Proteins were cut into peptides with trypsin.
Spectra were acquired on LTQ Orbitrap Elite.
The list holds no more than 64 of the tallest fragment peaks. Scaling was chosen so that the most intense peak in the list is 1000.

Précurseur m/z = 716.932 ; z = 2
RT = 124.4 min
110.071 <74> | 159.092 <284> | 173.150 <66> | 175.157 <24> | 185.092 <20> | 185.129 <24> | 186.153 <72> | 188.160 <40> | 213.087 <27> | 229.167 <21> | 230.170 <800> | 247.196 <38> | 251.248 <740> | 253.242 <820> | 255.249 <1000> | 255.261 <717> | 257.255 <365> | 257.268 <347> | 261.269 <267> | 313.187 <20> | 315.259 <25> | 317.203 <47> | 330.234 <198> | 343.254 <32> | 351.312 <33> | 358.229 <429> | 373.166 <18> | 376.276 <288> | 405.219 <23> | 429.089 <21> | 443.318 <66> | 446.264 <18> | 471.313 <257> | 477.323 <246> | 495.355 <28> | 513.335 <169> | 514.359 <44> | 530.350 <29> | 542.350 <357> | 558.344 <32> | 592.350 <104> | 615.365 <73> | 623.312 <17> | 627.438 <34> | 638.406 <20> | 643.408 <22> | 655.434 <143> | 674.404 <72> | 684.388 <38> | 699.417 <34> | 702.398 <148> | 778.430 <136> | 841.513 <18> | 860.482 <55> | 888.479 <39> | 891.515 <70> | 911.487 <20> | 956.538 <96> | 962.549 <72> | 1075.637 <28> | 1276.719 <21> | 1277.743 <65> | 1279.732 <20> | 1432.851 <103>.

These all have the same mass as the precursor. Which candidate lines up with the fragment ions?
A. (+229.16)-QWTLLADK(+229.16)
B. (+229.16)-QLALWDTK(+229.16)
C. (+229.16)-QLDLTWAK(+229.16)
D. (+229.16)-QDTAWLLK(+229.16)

B.

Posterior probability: 0.99
Assigned peaks:
- whole tag, 230.170
- b1, 358.229
- b3, 542.350
- y1, 376.276
- Imm-W, 159.092
- b2, 471.313
- y2, 477.323
- a1, 330.234
- b4, 655.434
- y4, 778.430
- y3, 592.350
- p, 1432.851
- b6, 956.538
- y6, 962.549
- y5, 891.515
- a2, 443.318
- a3, 514.359
- a4, 627.438
- y7, 1075.637
- b4-NH3, 638.406
- y5(2+), 446.264
- b5, 841.513
Another precursor seems to contribute: (+229.16)-SQLGSWMSEPDWHK(+229.16), charge 3, m/z 716.03; its peaks: y2 513.335, b3 558.344, b4 615.365, y3 699.417, b5 702.398, b6 888.479, y5 911.487